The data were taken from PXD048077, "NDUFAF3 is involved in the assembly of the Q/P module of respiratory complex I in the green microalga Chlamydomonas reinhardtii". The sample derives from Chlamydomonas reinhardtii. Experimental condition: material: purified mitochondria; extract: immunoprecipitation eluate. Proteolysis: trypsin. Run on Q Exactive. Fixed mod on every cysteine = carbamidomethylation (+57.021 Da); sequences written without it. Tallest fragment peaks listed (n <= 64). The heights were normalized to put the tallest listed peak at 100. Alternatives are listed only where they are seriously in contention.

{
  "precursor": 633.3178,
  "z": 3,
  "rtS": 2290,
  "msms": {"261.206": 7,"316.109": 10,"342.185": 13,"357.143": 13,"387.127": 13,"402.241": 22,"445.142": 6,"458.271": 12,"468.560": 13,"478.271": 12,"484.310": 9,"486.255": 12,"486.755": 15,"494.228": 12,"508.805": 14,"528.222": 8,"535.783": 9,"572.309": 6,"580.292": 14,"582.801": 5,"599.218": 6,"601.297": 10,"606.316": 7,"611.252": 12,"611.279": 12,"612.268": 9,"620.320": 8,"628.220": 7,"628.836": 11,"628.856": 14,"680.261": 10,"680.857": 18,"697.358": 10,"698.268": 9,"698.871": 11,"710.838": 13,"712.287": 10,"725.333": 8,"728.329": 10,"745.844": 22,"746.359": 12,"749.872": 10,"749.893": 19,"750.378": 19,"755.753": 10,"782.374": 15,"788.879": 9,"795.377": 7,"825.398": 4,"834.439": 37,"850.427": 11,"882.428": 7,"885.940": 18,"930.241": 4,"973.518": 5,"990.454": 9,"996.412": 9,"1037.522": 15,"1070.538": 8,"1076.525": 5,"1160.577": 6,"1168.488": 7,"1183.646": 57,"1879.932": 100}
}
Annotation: {"y4": 478.27, "y7 +IQD": 834.44, "y8++ +H": 486.26, "y9++ +V": 535.78, "y10 +L": 1183.65, "y13++ +DEA": 749.87, "b13++": 710.84, "b7-NH3": 698.27, "b11-NH3": 1160.58, "b11-H2O++": 580.29, "b14-NH3++": 745.84, "y8++ isotope": 486.76}
Peptide candidates: {"QAEADEALVHIQDSMLK": "90%"}
Modifications: none | Molecular formula: C80H132N22O29S | Calculated mass: 1896.9251 Da | Error: +3.4 ppm | Intensity explained: 26% | Bonds covered: 6 of 16 | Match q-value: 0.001 | Measured neutral mass: 1896.932 Da | Residues whose order the peaks leave open: Q1-A4, D5-A7, I11-D13, S14-K17